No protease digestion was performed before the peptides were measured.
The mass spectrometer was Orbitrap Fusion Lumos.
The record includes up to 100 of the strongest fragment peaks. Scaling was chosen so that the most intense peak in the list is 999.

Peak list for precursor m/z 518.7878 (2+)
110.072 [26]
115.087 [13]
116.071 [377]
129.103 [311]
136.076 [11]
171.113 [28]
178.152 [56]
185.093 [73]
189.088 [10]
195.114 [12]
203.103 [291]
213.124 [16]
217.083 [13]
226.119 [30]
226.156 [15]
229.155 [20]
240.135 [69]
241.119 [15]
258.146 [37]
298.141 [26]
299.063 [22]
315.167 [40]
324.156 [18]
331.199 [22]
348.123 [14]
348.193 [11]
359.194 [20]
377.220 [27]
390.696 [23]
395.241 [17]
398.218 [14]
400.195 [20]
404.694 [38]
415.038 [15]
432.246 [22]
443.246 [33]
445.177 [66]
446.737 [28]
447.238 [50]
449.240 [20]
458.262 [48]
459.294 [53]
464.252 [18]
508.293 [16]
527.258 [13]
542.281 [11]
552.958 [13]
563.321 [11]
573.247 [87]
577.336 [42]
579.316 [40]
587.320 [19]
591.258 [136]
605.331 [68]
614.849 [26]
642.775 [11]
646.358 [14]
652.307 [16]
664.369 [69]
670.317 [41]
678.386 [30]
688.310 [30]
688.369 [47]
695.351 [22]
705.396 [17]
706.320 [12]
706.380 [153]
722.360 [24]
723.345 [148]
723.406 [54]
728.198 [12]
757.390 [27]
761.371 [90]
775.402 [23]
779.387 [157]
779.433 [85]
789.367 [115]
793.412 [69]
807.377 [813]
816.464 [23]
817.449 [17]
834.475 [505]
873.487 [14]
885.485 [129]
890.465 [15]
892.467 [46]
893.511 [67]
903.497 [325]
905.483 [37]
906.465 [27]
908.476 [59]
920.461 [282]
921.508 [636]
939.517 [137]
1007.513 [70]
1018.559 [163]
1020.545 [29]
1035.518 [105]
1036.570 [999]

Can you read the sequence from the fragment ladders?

The precursor's neutral mass is 1035.561 Da, given m/z 518.7878 and charge 2+.

y ladder (C-terminus first), start = water + proton (19.018):
y1 116.071: +97.053 = P
y2 203.103: +87.032 = S
y3 331.199: +128.096 = K
y4 432.246: +101.047 = T
y5 579.316: +147.070 = F
y6 678.386: +99.070 = V
y7 779.433: +101.047 = T
y8 908.476: +129.043 = E
Delta (MH+ - last y): 128.09 = K

b ions in order from the N-terminus, measured from a proton (1.007):
b2 258.146: +257.139 = a gap consistent with E + K, or R + T
b3 359.194: +101.048 = T
b4 458.262: +99.068 = V
b5 605.331: +147.069 = F
b6 706.380: +101.049 = T
b7 834.475: +128.095 = K
b8 921.508: +87.033 = S
From the last b ion up to MH+ less water: 97.05 = P

This spectrum was matched to KETVFTKSP, which has a computed mass of 1035.560 Da.

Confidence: 99%
Ions assigned: 116.07 [y1], 185.09 [y2-H2O], 203.10 [y2], 240.14 [b2-H2O], 241.12 [b2-NH3], 258.15 [b2], 331.20 [y3], 348.19 [int. TVF], 359.19 [b3], 377.22 [int. FTK], 432.25 [y4], 449.24 [int. TVFT], 458.26 [b4], 464.25 [int. FTKS], 577.34 [a5], 579.32 [y5], 587.32 [b5-H2O], 605.33 [b5], 678.39 [y6], 688.37 [b6-H2O], 706.38 [b6], 779.43 [y7], 816.46 [b7-H2O], 817.45 [b7-NH3], 834.48 [b7], 890.47 [y8-H2O], 893.51 [a8], 903.50 [b8-H2O], 908.48 [y8], 921.51 [b8], 1036.57 [precursor]